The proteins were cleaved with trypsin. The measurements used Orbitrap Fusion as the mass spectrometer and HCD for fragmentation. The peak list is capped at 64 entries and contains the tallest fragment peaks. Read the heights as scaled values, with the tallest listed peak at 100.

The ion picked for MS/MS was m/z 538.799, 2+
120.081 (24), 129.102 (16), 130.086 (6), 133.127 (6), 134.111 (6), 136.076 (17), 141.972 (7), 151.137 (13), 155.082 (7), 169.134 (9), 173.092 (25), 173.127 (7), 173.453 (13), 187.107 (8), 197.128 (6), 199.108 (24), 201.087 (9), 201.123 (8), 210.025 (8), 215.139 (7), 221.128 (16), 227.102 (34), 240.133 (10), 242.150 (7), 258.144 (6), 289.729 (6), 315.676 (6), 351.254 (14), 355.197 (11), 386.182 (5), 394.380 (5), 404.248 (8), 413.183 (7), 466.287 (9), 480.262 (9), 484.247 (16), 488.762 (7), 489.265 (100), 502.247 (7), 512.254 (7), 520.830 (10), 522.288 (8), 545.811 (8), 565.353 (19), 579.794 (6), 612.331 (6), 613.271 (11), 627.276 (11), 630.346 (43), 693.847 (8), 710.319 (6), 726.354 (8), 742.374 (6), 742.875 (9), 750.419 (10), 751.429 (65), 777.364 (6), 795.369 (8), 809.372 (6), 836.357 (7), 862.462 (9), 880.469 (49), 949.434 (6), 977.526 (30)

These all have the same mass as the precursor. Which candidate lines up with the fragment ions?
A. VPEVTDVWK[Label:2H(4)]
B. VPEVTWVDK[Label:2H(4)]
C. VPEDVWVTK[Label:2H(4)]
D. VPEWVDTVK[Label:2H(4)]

D, i.e. VPEWVDTVK[Label:2H(4)].

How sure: 0.99
Assignments: y1-H2O = 133.127; y1-NH3 = 134.111; y1 = 151.137; a2 = 169.134; internal TV-CO = 173.127; b2 = 197.128; internal PE-CO = 199.108; internal TV = 201.123; internal PE = 227.102; y3 = 351.254; internal PEW = 413.183; y4 = 466.287; y8-H2O^2+ = 480.262; y8^2+ = 489.265; b4 = 512.254; y5 = 565.353; internal PEWVD = 627.276; b6 = 726.354; y6 = 751.429; b7-H2O = 809.372; y7-H2O = 862.462; y7 = 880.469; y8 = 977.526